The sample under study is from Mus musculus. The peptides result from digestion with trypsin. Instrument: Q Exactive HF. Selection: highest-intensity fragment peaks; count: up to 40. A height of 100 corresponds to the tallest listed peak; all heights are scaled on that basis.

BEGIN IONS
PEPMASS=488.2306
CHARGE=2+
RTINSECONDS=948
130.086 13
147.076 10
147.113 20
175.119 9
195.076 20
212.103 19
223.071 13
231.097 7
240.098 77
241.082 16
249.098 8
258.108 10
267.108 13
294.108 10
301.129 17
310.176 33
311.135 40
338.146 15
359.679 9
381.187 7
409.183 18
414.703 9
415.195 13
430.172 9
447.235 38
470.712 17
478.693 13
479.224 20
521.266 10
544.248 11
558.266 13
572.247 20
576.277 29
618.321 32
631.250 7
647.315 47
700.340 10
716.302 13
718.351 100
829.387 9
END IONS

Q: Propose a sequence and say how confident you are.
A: EQAAEHYK
Confidence in the match: secure, 99%

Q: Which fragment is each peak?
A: 130.086: y1-17; 147.113: y1; 240.098: b2-18; 241.082: b2-17; 249.098: EH-18 internal; 258.108: b2; 267.108: EH internal; 301.129: HY internal; 310.176: y2; 311.135: b3-18; 338.146: AEH internal; 359.679: y6^2+; 409.183: AAEH internal; 414.703: y7-18^2+; 415.195: y7-17^2+; 430.172: EHY internal; 447.235: y3; 479.224: precursor-18^2+; 558.266: y4-18; 576.277: y4; 647.315: y5; 700.340: y6-18; 718.351: y6; 829.387: y7-17

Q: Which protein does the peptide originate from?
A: Nuclear mitotic apparatus protein 1 (Numa1, E9Q7G0), residues 1586 to 1593.

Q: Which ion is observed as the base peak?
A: That's y6 at m/z 718.351, in other words the last 6 residues (AAEHYK), charge 1+.